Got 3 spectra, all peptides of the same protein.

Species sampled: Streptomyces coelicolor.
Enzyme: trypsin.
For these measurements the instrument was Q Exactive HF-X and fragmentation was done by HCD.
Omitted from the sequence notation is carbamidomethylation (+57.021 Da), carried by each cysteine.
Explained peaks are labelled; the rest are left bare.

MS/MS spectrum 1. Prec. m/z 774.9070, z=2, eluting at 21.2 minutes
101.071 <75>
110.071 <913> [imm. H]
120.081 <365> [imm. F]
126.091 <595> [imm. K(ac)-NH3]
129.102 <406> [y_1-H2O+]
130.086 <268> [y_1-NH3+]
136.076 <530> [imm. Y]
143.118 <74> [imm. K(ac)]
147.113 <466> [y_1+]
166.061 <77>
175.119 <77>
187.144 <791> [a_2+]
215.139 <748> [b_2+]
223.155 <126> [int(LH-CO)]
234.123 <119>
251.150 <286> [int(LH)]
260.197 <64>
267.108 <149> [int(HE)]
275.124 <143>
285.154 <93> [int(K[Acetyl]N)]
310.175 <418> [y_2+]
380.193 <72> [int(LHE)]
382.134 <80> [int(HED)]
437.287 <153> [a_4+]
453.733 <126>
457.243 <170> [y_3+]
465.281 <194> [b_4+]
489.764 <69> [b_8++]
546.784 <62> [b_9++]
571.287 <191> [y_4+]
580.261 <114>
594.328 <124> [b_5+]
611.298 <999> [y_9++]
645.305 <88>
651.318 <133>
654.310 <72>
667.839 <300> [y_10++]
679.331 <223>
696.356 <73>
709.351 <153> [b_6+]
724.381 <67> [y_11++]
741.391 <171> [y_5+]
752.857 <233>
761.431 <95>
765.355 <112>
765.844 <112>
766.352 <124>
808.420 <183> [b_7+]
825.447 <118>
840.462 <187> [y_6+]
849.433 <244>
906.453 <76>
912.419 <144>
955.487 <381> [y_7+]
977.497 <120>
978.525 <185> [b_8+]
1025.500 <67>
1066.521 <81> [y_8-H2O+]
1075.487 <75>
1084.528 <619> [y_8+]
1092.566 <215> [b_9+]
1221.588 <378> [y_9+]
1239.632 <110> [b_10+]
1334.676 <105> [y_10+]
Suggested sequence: TLLHEDVK[Acetyl]NFYK - 99%

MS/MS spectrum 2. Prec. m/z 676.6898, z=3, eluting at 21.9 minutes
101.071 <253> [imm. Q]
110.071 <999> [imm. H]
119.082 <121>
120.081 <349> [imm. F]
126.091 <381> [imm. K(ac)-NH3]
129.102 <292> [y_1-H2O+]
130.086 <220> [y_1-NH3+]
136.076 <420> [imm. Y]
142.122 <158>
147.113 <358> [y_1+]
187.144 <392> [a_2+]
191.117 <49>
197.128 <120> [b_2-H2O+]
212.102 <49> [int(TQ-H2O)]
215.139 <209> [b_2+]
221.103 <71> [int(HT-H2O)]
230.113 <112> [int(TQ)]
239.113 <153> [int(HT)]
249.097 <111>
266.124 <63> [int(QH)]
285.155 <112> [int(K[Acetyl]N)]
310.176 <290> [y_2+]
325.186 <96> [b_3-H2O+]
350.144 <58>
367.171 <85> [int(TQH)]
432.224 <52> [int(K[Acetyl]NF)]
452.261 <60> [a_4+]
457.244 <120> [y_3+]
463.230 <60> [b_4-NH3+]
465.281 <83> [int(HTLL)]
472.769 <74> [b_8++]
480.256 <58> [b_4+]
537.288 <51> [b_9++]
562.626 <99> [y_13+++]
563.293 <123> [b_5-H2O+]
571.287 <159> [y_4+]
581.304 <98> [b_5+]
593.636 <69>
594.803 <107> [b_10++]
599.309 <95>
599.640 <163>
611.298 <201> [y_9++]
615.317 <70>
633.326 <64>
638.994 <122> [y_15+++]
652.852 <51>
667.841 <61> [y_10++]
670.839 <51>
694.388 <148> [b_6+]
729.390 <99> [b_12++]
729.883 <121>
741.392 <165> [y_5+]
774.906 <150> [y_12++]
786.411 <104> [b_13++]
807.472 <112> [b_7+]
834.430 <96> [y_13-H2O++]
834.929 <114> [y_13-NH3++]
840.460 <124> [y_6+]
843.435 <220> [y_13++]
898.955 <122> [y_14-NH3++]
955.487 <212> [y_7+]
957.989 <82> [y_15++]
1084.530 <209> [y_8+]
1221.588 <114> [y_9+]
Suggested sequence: ITQHTLLHEDVK[Acetyl]NFYK - 99%

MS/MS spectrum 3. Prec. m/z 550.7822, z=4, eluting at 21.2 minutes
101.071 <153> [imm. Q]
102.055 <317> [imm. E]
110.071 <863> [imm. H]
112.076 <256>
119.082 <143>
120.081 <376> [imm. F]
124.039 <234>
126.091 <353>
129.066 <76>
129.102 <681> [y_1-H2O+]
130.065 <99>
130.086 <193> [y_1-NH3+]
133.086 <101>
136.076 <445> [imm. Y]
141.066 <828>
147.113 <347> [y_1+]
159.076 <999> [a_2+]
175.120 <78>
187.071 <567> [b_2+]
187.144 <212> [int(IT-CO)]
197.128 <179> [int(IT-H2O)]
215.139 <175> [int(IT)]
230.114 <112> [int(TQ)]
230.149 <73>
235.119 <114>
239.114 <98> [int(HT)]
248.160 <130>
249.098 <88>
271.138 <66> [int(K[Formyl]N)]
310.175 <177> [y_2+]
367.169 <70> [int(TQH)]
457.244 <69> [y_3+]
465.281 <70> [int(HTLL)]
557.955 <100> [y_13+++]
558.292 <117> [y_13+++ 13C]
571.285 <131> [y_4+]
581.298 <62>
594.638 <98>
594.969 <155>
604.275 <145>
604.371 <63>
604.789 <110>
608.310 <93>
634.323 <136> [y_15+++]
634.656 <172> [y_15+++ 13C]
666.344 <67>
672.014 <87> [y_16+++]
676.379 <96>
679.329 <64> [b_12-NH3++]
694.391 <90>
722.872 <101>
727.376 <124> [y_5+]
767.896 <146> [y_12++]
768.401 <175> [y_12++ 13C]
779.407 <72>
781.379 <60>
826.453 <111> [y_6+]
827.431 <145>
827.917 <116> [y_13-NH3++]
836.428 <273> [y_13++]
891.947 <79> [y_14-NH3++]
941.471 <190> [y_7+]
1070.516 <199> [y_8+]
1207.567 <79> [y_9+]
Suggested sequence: GEITQHTLLHEDVK[Formyl]NFYK - 90%

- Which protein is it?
  Citrate synthase (citA, Q9R339).

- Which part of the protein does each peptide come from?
  GEITQHTLLHEDVKNFYK (106-123), ITQHTLLHEDVKNFYK (108-123), TLLHEDVKNFYK (112-123).

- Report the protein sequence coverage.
  18 of its 429 residues (4%).